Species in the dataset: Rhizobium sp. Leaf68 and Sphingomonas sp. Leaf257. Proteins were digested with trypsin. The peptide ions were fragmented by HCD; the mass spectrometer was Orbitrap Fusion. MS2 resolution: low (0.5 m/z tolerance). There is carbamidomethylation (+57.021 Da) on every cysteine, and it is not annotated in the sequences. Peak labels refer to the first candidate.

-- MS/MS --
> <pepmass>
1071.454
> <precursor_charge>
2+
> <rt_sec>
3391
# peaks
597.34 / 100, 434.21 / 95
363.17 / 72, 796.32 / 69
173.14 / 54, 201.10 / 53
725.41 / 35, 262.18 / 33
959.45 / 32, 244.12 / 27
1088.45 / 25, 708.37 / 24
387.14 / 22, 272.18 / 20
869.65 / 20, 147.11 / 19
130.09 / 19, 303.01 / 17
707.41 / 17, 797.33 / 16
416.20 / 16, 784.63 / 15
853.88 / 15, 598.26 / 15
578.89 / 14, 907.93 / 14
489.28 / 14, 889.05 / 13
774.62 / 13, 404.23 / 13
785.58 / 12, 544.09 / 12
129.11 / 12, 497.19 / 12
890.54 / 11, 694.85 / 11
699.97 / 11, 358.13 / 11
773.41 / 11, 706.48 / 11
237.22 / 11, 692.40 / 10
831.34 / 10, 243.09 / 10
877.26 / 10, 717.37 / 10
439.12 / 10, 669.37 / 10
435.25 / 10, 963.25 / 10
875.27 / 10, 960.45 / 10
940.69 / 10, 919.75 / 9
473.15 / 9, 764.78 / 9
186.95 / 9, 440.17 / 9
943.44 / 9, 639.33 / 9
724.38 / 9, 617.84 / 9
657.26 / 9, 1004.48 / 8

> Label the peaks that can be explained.
147.11 y1 +K; 262.18 y2 +D; 363.17 y3 +T; 434.21 y4 +A; 597.34 y5 +Y; 725.41 y6 +Q; 796.32 y7 +A; 959.45 y8 +Y; 1088.45 y9 +E; 699.97 y11(2+) +YM[+15.9949]; 201.10 b2 +SL; 272.18 b3 +A; 387.14 b4 +D; 129.11 y1-H2O; 130.09 y1-NH3; 416.20 y4-H2O; 497.19 b5-H2O; 173.14 a2; 244.12 a3 or y2-H2O; 435.25 y4 13C; 598.26 y5 13C; 797.33 y7 13C; 960.45 y8 13C

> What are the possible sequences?
SLADQNDYM[+15.9949]EYAQYATDK (0.99)

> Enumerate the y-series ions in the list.
y1, y2, y3, y4, y5, y6, y7, y8, y9 and y11.